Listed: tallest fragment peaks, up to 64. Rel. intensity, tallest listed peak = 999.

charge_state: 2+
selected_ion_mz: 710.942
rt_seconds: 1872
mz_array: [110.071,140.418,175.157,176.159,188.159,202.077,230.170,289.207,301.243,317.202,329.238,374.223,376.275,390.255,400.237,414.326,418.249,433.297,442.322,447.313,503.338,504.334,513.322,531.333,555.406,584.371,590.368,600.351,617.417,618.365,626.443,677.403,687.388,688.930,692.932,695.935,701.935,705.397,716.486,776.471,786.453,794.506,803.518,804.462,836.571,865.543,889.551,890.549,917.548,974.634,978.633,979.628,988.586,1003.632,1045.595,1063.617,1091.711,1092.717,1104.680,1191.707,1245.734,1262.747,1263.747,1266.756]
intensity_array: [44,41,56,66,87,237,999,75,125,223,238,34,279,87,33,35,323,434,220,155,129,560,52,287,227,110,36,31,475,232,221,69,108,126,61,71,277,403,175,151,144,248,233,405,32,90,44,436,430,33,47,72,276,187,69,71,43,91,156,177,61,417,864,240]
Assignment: [+229.1629]-STLSSVIAGK[+229.1629]
Posterior probability: 99%
Molecular formula: C57[13C]8H115N13[15N]2O19; Calculated monoisotopic mass: 1419.8703 Da; Backbone bonds with an ion: 9 of 9; Observed mass: 1419.869 Da; Order taken from the database: none
Ions assigned: intact tag (230.170), a1 (289.207), b1 (317.202), y1 (376.275), a2 (390.255), b2-H2O (400.237), b2 (418.249), y2 (433.297), a3 (503.338), y3 (504.334), b3-H2O (513.322), b3 (531.333), a4 (590.368), b4-H2O (600.351), y4 (617.417), b4 (618.365), a5 (677.403), b5-H2O (687.388), prec-H2O^2 (701.935), b5 (705.397), y5 (716.486), a6 (776.471), b6-H2O (786.453), y6 (803.518), b6 (804.462), a7 (889.551), y7 (890.549), b7 (917.548), b8 (988.586), y8 (1003.632), y9 (1104.680)

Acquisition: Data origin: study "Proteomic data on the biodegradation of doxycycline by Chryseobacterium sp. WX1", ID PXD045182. This one is from Chryseobacterium sp. P567. The sample: strain: WX1; material: cells; time: 24 h; medium: doxycycline degradation medium. Proteins were digested with trypsin. Instrument: Orbitrap Exploris 480; fragmentation: HCD.